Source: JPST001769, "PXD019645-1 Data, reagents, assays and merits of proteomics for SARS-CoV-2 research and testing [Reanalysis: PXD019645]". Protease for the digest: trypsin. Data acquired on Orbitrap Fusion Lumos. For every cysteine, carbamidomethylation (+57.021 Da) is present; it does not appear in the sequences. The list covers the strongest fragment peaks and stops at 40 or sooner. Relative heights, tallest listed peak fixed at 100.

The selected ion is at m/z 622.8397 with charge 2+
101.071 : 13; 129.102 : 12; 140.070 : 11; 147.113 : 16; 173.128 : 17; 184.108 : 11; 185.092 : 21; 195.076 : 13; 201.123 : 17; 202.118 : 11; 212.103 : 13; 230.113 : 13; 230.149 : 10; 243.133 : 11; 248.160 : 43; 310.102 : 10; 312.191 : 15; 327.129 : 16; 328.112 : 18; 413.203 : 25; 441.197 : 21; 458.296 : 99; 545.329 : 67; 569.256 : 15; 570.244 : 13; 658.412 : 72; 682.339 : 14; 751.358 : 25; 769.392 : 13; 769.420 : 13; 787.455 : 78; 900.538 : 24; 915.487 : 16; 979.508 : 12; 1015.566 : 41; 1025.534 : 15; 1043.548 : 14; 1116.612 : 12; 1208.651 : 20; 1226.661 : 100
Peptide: QTDLELSPLTK (very high)
Molecular formula: C54H93N13O20
Monoisotopic mass: 1243.6660 Da
Explained intensity: 71%
Bonds covered: 9 of 10
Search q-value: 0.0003
Precursor neutral mass: 1243.665 Da
Order not fixed by the main ion series: P8-L9
Assignments:
101.071 : 13 a1; 129.102 : 12 y1-18; 140.070 : 11 unassigned; 147.113 : 16 y1; 173.128 : 17 int LS-28; 184.108 : 11 unassigned; 185.092 : 21 int SP; 195.076 : 13 unassigned; 201.123 : 17 int LS; 202.118 : 11 a2; 212.103 : 13 b2-18; 230.113 : 13 b2; 230.149 : 10 y2-18; 243.133 : 11 int LE; 248.160 : 43 y2; 310.102 : 10 unassigned; 312.191 : 15 int PLT; 327.129 : 16 b3-18; 328.112 : 18 b3-17; 413.203 : 25 unassigned; 441.197 : 21 b4-17; 458.296 : 99 y4; 545.329 : 67 y5; 569.256 : 15 b5-18; 570.244 : 13 b5-17; 658.412 : 72 y6; 682.339 : 14 b6-18; 751.358 : 25 unassigned; 769.392 : 13 unassigned; 769.420 : 13 unassigned; 787.455 : 78 y7; 900.538 : 24 y8; 915.487 : 16 unassigned; 979.508 : 12 b9-18; 1015.566 : 41 y9; 1025.534 : 15 unassigned; 1043.548 : 14 unassigned; 1116.612 : 12 y10; 1208.651 : 20 unassigned; 1226.661 : 100 unassigned